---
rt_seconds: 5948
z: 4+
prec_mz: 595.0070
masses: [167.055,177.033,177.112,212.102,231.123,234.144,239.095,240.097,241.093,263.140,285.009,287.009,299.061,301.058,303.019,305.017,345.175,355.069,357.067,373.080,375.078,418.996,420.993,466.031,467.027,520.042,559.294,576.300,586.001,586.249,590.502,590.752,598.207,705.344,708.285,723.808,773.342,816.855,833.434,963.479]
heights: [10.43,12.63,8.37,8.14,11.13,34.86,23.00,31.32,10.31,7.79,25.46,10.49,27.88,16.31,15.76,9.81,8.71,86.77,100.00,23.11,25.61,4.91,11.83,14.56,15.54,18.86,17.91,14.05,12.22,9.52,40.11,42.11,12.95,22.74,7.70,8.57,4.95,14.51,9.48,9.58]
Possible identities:
1. EQTDDGVSVEDTVMKENVESK + a calcium ion in place of two protons (+37.947 Da) (site open) (prob. 0.40)
What each peak is:
mz,ion
234.144,y2
240.097,b2-H2O
345.175,y3-H2O
576.300,y5
590.502,p-H2O++++
590.752,p-NH3++++
705.344,y6
723.808,y12++
773.342,y13++
816.855,y14++
833.434,y7

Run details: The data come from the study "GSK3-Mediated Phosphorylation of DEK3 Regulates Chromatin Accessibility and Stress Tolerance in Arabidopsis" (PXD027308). The biological material was derived from Arabidopsis thaliana. Recorded for this sample: material: seedling nuclei; time: 10 days old; treatment: GFP immunoprecipitation; extract: anti-GFP pull-down of cross-linked nuclear extract. Peptides were generated by digestion with trypsin. The fragmentation method was HCD, and the measurements were made on Q Exactive.